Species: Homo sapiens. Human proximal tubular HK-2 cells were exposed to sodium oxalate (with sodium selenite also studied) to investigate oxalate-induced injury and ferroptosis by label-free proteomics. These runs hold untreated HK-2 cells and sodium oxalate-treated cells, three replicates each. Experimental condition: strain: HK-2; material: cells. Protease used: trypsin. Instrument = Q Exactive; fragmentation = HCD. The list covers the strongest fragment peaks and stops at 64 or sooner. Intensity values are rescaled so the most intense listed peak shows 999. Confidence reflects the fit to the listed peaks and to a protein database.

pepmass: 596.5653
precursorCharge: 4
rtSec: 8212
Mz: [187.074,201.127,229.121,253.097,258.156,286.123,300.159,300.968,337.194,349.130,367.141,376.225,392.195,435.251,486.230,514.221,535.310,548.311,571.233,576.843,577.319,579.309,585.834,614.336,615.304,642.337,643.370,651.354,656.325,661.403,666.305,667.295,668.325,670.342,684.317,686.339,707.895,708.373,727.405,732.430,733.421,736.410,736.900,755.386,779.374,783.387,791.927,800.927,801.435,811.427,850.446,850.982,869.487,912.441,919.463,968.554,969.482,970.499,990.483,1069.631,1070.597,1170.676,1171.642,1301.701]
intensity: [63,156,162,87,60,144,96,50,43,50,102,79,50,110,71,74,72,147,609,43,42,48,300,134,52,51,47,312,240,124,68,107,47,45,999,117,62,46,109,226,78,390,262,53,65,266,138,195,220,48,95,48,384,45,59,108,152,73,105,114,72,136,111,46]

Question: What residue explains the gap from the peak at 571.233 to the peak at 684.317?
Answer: Gap 113.084: leucine or isoleucine (L/I), residue mass 113.084.

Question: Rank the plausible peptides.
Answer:
1. HDNFGIVEGLMTTVHAITATQK (99%)

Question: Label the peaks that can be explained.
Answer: b6 684.317; b5 571.233; y14++ 736.410; y8 869.487; y12++ 651.354; y11++ 585.834; b7 783.387; a6 656.325; y7 732.430; y15++ isotope 801.435; y15++ 800.927; int(VE) 229.121; int(TV) 201.127; y5 548.311; b5++ 286.123; y15-H2O++ 791.927; y11 1170.676; y6 661.403; y8++ 435.251; y14-H2O++ 727.405; y9 968.554; b6-NH3 667.295; b3 367.141; int(EGL) 300.159; b2 253.097; y3 376.225; y10++ 535.310; b6-H2O 666.305; int(EG) 187.074; y13++ 707.895; a7 755.386; b3-H2O 349.130; b7++ 392.195; y12 1301.701; b8 912.441; y11-NH3++ 577.319

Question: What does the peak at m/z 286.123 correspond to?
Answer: The annotation at m/z 286.123 is b5++, which stands for the first 5 residues (HDNFG), charge 2+.